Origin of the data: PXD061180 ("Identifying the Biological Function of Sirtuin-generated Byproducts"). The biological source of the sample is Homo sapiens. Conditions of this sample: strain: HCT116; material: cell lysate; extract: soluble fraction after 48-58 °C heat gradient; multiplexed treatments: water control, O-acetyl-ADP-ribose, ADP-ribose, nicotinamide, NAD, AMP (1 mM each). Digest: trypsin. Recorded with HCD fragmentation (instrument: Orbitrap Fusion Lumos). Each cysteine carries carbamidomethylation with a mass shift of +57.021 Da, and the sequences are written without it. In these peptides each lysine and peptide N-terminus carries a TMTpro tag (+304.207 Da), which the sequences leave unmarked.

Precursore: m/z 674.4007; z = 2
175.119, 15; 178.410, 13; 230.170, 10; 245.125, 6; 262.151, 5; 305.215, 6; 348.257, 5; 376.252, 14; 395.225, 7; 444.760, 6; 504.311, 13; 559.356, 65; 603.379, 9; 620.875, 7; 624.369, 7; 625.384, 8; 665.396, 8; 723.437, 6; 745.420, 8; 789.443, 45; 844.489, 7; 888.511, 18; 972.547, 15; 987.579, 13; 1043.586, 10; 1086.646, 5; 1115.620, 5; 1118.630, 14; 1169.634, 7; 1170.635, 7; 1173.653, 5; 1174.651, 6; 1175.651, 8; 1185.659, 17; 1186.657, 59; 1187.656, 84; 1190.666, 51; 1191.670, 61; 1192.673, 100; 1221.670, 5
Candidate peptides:
1. AQVADVVVSR (0.99)
Elemental formula: C52[13C]7H103N15[15N]2O18 | Calculated mass: 1346.7843 Da | Error: +1.9 ppm | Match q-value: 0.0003 | Measured neutral mass: 1346.787 Da
Ion assignments: 175.12 = y_1; 262.15 = y_2; 559.36 = y_5; 745.42 = y_7; 844.49 = y_8; 972.55 = y_9; 376.25 = b_1; 504.31 = b_2; 603.38 = b_3; 789.44 = b_5; 888.51 = b_6; 987.58 = b_7; 1086.65 = b_8; 245.13 = y_2-NH3; 348.26 = a_1; 665.40 = prec-H2O++; 305.22 = tag ion